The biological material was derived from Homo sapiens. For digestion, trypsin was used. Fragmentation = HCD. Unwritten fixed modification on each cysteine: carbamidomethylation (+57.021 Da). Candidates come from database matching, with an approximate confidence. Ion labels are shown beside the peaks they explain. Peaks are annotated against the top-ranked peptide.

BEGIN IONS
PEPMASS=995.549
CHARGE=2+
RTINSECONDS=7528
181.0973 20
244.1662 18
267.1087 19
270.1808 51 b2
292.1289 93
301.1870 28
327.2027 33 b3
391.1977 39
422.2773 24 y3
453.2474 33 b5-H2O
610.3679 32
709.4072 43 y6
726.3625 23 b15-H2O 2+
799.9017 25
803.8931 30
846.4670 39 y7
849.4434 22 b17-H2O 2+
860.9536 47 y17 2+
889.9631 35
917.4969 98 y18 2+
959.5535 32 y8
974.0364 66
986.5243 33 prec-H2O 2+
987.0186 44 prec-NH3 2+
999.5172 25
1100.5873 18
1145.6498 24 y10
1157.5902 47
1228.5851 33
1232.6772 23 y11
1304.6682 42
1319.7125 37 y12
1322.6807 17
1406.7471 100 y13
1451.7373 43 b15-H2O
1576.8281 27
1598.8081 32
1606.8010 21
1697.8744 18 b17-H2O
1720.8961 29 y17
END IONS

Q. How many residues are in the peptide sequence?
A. 19 residues in total.

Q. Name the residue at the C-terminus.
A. K (lysine).

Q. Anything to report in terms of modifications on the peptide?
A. Yes, this peptide has carbamylation on the N-terminus.

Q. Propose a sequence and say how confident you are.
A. [+43.0058]-ILGSGISSSSVLHGMVFKK
Chance of being right: 99%

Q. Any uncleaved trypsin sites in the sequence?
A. 1, on the C-terminal side of K18.

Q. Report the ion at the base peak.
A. m/z 1406.7471 is y13: the last 13 residues (SSSSVLHGMVFKK), charge 1+.